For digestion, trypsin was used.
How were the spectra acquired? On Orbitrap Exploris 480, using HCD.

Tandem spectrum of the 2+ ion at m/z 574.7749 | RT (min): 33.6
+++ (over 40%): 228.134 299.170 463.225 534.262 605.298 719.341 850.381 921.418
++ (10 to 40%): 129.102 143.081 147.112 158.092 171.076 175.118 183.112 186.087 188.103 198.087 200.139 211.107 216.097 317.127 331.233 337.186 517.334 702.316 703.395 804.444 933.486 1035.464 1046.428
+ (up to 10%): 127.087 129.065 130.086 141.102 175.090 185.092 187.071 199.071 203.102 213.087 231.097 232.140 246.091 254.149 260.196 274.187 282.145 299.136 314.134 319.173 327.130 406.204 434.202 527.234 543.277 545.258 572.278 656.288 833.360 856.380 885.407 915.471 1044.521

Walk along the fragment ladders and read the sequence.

Charge 2+ and m/z 574.7749 put the neutral mass of the precursor at 1147.535 Da.

y ladder, starting at 19.018 for water plus a proton, read from the C-terminus:
y1 175.118: +156.100 = R
y2 232.140: +57.022 = G
y3 319.173: +87.033 = S
y4 406.204: +87.031 = S
y5 463.225: +57.021 = G
y6 534.262: +71.037 = A
y7 605.298: +71.036 = A
y8 719.341: +114.043 = N
y9 850.381: +131.040 = M
y10 921.418: +71.037 = A
y11 1035.464: +114.046 = N
Going from the last y ion to the whole peptide (MH+): 113.08 = L/I

b-ion ladder, read starting at the N-terminus, from a single proton (1.007):
b2 228.134: +227.127 = a mass that would fit A + R, or L/I + N, or Q + V
b3 299.170: +71.036 = A

The matched sequence, LNAMNAAGSSGR, has a theoretical mass of 1147.540 Da. These steps cannot tell L from I.

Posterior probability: 0.99
Marked peaks:
- internal AG, 129.07
- internal AA, 143.08
- y(1)-NH3, 158.09
- y(1), 175.12
- internal NA, 186.09
- a(2), 200.14
- b(2)-NH3, 211.11
- b(2), 228.13
- y(2), 232.14
- internal MN, 246.09
- b(3)-NH3, 282.15
- b(3), 299.17
- internal NAM, 317.13
- y(3), 319.17
- y(4), 406.20
- y(5), 463.23
- y(6), 534.26
- y(7), 605.30
- y(8)-NH3, 702.32
- y(8), 719.34
- y(9)-NH3, 833.36
- y(9), 850.38
- y(10), 921.42
- y(11), 1035.46
Looks chimeric with: NTETGESVAIK [z=2] - y(1) 147.11, b(2) 216.10, y(2) 260.20, y(3) 331.23, y(5) 517.33, y(7) 703.40, y(8) 804.44, y(9) 933.49